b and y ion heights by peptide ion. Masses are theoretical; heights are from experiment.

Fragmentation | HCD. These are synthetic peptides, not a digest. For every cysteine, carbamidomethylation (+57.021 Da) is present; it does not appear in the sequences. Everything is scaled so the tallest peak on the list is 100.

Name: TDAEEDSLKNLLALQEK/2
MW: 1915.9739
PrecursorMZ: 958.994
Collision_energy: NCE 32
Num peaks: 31
147.113 94 y1
217.082 65 b2
276.155 62 y2
288.119 53 b3
404.214 59 y3
417.162 43 b4
517.298 63 y4
546.204 13 b5
588.335 100 y5
608.788 17 b11(2+)
661.231 23 b6
665.330 13 b12(2+)
686.396 22 y12(2+)
701.419 36 y6
748.263 23 b7
750.917 28 y13(2+)
814.503 15 y7
815.438 12 y14(2+)
850.957 65 y15(2+)
861.347 12 b8
908.470 14 y16(2+)
928.546 68 y8
1056.641 59 y9
1169.725 13 y10
1216.569 40 b11
1256.757 27 y11
1329.653 23 b12
1371.784 40 y12
1400.690 17 b13
1500.827 15 y13
1513.774 19 b14

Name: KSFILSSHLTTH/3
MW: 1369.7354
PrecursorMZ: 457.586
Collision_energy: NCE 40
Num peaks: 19
156.077 100 y1
216.134 6 b2
257.124 24 y2
304.661 16 y5(2+)
358.172 33 y3
363.203 3 b3
391.693 11 y7(2+)
448.235 9 y8(2+)
471.256 25 y4
476.287 5 b4
504.777 2 y9(2+)
589.371 2 b5
608.315 11 y5
676.403 1 b6
695.347 7 y6
763.435 2 b7
782.379 17 y7
895.463 14 y8
1008.547 3 y9

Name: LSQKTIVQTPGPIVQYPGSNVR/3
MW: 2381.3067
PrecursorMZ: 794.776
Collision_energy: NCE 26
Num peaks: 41
175.119 3 y1
201.123 2 b2
315.172 11 y6(2+)
329.182 3 b3
396.704 5 y7(2+)
449.771 2 b8(2+)
457.277 4 b4
475.262 2 y4
500.295 3 b9(2+)
510.267 2 y9(2+)
532.284 4 y5
558.325 5 b5
577.332 3 b11(2+)
615.336 19 y11(2+)
625.859 4 b12(2+)
629.337 94 y6
643.846 2 y12(2+)
671.409 13 b6
682.401 8 b13(2+)
692.373 100 y13(2+)
731.935 7 b14(2+)
742.896 21 y14(2+)
770.477 17 b7
792.400 49 y7
795.964 4 b15(2+)
806.926 1 y15(2+)
856.460 3 y16(2+)
877.496 5 b16(2+)
898.536 15 b8
920.458 50 y8
999.583 30 b9
1019.527 32 y9
1132.611 6 y10
1153.658 10 b11
1229.664 7 y11
1286.685 10 y12
1363.794 4 b13
1383.738 17 y13
1462.863 3 b14
1484.786 2 y14
1590.921 1 b15

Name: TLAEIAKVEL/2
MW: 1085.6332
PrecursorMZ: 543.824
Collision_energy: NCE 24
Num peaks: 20
132.102 11 y1
215.139 63 b2
261.145 5 y2
286.176 18 b3
360.213 2 y3
413.755 2 b8(2+)
415.219 18 b4
436.758 7 y8(2+)
478.277 9 b9(2+)
488.308 9 y4
493.300 3 y9(2+)
528.303 7 b5
559.345 29 y5
599.340 4 b6
672.429 27 y6
727.435 3 b7
801.472 26 y7
826.503 14 b8
872.509 100 y8
955.546 18 b9

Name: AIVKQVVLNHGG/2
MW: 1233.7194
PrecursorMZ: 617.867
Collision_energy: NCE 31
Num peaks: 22
133.061 31 y2
185.128 100 b2
270.120 74 y3
284.197 26 b3
384.163 53 y4
412.292 9 b4
476.272 89 y9(2+)
497.247 51 y5
525.806 75 y10(2+)
540.350 33 b5
551.840 38 b10(2+)
580.351 31 b11(2+)
582.348 10 y11(2+)
596.315 61 y6
639.419 32 b6
695.383 57 y7
738.487 27 b7
823.442 76 y8
851.571 16 b8
951.537 56 y9
965.614 36 b9
1050.605 33 y10

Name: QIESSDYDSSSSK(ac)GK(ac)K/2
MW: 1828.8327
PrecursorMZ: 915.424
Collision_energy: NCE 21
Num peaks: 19
147.113 14 y1
242.150 81 b2
371.193 48 b3
374.240 81 y3
544.345 27 y4
545.257 15 b5
631.377 21 y5
718.409 28 y6
730.331 24 y13(2+)
794.852 61 y14(2+)
805.441 19 y7
892.473 66 y8
938.374 19 b8
1007.500 100 y9
1170.564 73 y10
1285.591 65 y11
1372.623 48 y12
1459.655 83 y13
1588.697 74 y14

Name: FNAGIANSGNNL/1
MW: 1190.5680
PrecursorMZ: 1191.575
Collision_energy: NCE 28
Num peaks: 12
262.119 22 b2
360.188 26 y3
390.177 41 b4
503.261 65 b5
504.241 29 y5
574.298 31 b6
618.284 100 y6
688.341 28 b7
689.321 88 y7
775.373 43 b8
930.464 41 y10
1060.481 42 b11

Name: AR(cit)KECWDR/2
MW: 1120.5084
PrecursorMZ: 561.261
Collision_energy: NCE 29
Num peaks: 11
175.119 18 y1
229.130 15 b2
290.146 3 y2
447.200 78 y6(2+)
476.225 6 y3
486.267 1 b4
525.743 7 y7(2+)
636.256 22 y4
765.298 52 y5
893.393 100 y6
947.404 2 b7

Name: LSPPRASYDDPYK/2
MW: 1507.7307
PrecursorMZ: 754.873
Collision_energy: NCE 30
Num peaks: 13
147.113 23 y1
201.123 5 b2
310.176 8 y2
407.229 88 y3
522.256 14 y4
600.288 2 b11(2+)
654.815 39 y11(2+)
681.820 2 b12(2+)
698.331 12 y12(2+)
987.489 24 b9
1102.516 100 b10
1308.622 5 y11
1362.632 10 b12

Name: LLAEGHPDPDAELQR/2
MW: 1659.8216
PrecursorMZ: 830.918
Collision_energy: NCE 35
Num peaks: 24
175.119 12 y1
227.175 14 b2
298.213 4 b3
303.178 2 y2
414.714 2 y7(2+)
416.262 10 y3
520.754 1 y9(2+)
545.304 2 y4
589.283 5 y10(2+)
616.341 41 y5
621.336 13 b6
717.834 3 y13(2+)
731.368 2 y6
774.376 1 y14(2+)
828.421 100 y7
833.415 5 b8
943.448 4 y8
1040.501 48 y9
1045.495 1 b10
1177.560 2 y10
1234.581 4 y11
1245.575 1 b12
1363.624 1 y12
1434.661 2 y13